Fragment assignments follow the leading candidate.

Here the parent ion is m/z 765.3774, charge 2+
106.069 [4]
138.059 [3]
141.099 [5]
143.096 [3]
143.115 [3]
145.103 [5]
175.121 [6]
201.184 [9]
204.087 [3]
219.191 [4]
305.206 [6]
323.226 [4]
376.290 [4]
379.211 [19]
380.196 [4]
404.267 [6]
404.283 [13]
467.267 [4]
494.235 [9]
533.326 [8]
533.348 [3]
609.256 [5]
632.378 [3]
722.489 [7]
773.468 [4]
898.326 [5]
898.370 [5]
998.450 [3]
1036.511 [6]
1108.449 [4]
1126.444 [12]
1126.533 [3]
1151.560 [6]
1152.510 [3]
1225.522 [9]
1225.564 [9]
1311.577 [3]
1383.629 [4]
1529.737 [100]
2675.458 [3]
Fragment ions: y1 +R at 175.121, y3 +GF at 379.211, y4 +D at 494.235, y5 +D at 609.256, y8 +SSD at 898.370, y10 +EV at 1126.444, b1 +[iTRAQ8plex]-V at 404.283, b2 +E at 533.326, b7 at 1036.511, y10-H2O at 1108.449, a1 at 376.290, precursor at 1529.737
Proposed sequence: [iTRAQ8plex]-VEVSSDDDGFR 99%
Modifications: an iTRAQ 8-plex tag on the N-terminus
Calculated monoisotopic mass: 1528.7312 Da
Precursor error: +5.9 ppm
Matched intensity: 60%
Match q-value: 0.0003

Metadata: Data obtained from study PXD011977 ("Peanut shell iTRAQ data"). The analysed material came from Arachis hypogaea. Recorded for this sample: run type: fraction series; material: shell; extract: high-pH reversed-phase peptide fraction; itraq channels: mixed treatment conditions. Digested with trypsin. Instrument | TripleTOF 5600.